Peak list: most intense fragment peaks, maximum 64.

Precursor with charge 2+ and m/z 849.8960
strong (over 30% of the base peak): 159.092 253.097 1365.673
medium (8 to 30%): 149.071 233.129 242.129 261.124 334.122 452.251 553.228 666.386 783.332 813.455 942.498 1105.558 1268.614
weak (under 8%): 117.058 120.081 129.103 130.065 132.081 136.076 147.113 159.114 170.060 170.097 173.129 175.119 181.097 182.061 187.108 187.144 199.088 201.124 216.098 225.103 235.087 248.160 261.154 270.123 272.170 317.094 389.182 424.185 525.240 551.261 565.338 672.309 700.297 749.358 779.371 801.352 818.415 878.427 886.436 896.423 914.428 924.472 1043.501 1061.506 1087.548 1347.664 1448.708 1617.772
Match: WM[Oxidation]PYYEFTLFGTK
Reliability: 99%
Mods: oxidation on M2; Chemical formula: C84H111N15O21S; Error: -1.5 ppm; Matched intensity: 59%; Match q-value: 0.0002; From protein: OPT oligopeptide transporter (SMACR_03063, A0A8S8ZU29); Location: 206-218; Protein's organism: Sordaria macrospora; Precursor neutral mass: 1697.777 Da
Identified fragments: [(120.081, "immonium F"), (129.103, "y_1-H2O"), (136.076, "immonium Y"), (147.113, "y_1"), (159.092, "immonium W"), (233.129, "int(PY-CO)"), (248.160, "y_2"), (261.124, "int(PY)"), (270.123, "b_2-CH4SO"), (334.122, "b_2"), (424.185, "int(PYY)"), (452.251, "y_4"), (553.228, "int(PYYE)"), (565.338, "y_5"), (666.386, "y_6"), (700.297, "int(PYYEF)"), (801.352, "int(PYYEFT)"), (813.455, "y_7"), (924.472, "y_8-H2O"), (942.498, "y_8"), (1087.548, "y_9-H2O"), (1105.558, "y_9"), (1268.614, "y_10"), (1347.664, "y_11-H2O"), (1365.673, "y_11"), (1448.708, "y_12-CH4SO")]

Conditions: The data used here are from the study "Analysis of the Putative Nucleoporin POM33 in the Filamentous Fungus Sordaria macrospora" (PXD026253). Sample origin: Sordaria macrospora. Sample details: material: mycelium; medium: biomalt maize medium (BMM), liquid; time: 3 days growth; extract: anti-TagRFP-T pulldown, in-gel tryptic digest. Proteins were cut into peptides with trypsin. Instrument of acquisition: Q Exactive HF. Charge deconvolution was applied to those fragments whose charge was readable.